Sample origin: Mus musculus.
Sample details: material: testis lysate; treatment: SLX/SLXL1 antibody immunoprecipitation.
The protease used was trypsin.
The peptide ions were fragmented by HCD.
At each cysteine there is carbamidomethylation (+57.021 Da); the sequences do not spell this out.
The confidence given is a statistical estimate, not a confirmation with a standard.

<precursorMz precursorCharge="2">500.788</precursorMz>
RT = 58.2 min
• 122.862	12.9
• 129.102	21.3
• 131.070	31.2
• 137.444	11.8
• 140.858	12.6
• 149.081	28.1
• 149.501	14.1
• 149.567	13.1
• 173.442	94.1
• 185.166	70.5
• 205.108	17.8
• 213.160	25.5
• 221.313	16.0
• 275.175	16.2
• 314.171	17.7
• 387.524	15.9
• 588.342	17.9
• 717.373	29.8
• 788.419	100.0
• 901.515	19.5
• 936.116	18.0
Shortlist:
  VLAELAEQK (99%)
Elemental formula: C44H77N11O15 | Share of listed intensity explained: 53% | Cleavages seen: 5 of 8 | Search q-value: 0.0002 | Taxon: Mus musculus | Residues the ladder does not order: L5-E7, Q8-K9
Peak assignments:
- 788.419: y(7)
- 185.166: a(2)
- 717.373: y(6)
- 213.160: b(2)
- 129.102: y(1)-H2O
- 901.515: y(8)
- 588.342: y(5)
- 314.171: LAE internal
- 275.175: y(2)